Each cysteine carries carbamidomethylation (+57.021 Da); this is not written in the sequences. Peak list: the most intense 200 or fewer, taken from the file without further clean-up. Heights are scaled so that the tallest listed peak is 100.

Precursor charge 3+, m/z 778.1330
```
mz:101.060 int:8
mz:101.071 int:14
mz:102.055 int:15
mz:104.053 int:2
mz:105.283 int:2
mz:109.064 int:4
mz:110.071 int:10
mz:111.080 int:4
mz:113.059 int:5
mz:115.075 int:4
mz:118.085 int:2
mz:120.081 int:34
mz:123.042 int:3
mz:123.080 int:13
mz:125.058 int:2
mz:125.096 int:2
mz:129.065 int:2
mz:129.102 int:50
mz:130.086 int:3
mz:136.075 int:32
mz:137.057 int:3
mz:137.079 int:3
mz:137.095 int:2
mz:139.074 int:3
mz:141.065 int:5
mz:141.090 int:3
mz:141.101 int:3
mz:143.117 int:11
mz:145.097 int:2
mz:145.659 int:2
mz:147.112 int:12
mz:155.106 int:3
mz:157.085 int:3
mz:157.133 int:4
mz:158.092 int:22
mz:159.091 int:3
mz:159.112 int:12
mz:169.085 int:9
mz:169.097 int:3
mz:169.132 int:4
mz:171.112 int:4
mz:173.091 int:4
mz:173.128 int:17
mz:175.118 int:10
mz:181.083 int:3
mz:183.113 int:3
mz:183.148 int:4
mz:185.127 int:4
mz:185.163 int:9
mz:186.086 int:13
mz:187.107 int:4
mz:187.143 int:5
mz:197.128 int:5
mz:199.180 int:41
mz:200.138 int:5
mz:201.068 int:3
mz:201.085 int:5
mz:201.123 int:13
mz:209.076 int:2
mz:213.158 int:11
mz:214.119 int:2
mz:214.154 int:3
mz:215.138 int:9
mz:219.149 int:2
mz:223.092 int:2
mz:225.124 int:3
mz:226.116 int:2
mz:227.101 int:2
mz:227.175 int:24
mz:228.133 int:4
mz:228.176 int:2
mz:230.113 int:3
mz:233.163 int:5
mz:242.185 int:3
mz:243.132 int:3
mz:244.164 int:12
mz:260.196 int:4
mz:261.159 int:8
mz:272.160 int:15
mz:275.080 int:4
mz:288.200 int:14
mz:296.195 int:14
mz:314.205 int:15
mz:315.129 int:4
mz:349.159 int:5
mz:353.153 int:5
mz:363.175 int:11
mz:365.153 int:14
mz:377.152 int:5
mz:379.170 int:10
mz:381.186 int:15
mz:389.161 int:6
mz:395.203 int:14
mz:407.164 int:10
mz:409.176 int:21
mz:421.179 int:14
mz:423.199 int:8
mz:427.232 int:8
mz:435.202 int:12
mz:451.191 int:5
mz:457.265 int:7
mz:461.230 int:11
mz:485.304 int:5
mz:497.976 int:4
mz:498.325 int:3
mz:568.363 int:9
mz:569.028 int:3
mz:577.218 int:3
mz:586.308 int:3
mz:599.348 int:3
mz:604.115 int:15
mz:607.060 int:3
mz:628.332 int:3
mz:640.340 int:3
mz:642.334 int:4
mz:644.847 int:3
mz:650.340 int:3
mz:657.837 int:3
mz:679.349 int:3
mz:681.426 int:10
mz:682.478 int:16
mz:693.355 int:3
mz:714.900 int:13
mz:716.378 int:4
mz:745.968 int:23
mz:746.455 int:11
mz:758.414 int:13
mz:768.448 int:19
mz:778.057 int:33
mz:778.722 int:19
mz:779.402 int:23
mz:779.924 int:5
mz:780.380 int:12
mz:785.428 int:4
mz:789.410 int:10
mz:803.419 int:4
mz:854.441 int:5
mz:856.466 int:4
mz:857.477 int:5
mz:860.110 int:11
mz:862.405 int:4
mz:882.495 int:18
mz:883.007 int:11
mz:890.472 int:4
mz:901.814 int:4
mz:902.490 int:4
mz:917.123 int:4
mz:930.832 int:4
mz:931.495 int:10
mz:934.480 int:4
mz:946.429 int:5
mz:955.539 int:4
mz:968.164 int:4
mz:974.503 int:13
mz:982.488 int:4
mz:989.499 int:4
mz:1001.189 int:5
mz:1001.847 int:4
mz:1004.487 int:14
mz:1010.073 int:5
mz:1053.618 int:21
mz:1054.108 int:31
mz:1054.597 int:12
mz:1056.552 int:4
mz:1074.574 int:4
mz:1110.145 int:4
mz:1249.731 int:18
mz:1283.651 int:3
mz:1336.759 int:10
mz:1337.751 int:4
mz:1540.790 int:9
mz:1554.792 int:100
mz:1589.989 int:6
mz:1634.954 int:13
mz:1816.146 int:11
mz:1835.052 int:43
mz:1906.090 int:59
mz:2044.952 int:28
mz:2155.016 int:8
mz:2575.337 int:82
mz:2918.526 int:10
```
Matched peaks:
101.07 → immonium Q
102.06 → immonium E
129.10 → y1-H2O+
130.09 → y1-NH3+
147.11 → y1+
187.14 → y3++
199.18 → a2+
227.18 → b2+
228.18 → b2+ 13C
242.19 → y2-H2O+
260.20 → y2+
272.16 → int(SIA)
296.20 → b3-H2O+
314.21 → b3+
498.33 → b5+
682.48 → y6+
768.45 → y14++
882.50 → y16++
1010.07 → y19++
1053.62 → y20++
1110.15 → y21++
1249.73 → y11+
1336.76 → y12+
1634.95 → y15+
1835.05 → y17+
1906.09 → y18+
Peptide call: ILSIAAEVAKSPEQNVPVILLK
Reliability: uncertain
Close rivals: ILSLAAEVAKSPEQNVPVILLK, uncertain
Neutral mass: 2331.377 Da

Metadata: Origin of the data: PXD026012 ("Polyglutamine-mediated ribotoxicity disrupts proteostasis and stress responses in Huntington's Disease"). Organisms in this study: Homo sapiens and Mus musculus. Sample conditions: method: HCD, Orbitrap MS/MS peak list (MaxQuant). Proteolysis: trypsin. Peaks come from MaxQuant's processed lists, in which most multiply charged fragments are given as 1+.